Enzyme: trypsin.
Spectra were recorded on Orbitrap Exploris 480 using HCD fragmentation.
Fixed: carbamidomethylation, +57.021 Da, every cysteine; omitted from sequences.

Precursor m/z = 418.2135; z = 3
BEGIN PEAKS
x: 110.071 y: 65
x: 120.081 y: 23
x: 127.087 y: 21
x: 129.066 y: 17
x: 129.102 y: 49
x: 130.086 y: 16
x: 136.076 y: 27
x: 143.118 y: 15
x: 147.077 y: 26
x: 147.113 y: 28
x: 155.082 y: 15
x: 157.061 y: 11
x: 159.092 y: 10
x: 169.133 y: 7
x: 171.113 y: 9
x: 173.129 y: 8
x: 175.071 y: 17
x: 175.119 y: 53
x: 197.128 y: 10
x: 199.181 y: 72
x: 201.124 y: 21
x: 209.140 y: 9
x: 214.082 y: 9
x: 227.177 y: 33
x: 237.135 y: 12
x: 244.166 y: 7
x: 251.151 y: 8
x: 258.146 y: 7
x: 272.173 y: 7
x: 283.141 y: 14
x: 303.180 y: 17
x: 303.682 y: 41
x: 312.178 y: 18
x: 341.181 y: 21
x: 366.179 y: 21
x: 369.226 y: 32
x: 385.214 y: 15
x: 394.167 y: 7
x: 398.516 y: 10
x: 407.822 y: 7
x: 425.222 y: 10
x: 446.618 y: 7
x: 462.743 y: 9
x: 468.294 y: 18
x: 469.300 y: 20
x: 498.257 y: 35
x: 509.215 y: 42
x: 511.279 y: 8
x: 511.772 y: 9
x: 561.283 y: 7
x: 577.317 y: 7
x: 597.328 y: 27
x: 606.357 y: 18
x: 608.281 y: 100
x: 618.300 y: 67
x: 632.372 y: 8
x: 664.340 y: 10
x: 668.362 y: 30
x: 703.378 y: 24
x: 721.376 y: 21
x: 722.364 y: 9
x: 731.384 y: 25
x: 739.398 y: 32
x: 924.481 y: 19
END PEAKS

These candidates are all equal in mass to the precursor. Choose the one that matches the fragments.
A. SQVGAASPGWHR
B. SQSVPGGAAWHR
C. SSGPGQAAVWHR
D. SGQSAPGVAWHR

SSGPGQAAVWHR, option C.

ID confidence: 0.99
Identified fragments:
| m/z | ion |
|---|---|
| 175.119 | y1 |
| 312.178 | y2 |
| 498.257 | y3 |
| 597.328 | y4 |
| 668.362 | y5 |
| 739.398 | y6 |
| 924.481 | y8 |
| 462.743 | y8(2+) |
| 341.181 | y9(3+) |
| 175.071 | b2 |
| 157.061 | b2-H2O |
| 214.082 | b3-H2O |
| 147.077 | a2 |
| 283.141 | int(PGQ) |
| 110.071 | Imm-H |
| 159.092 | Imm-W |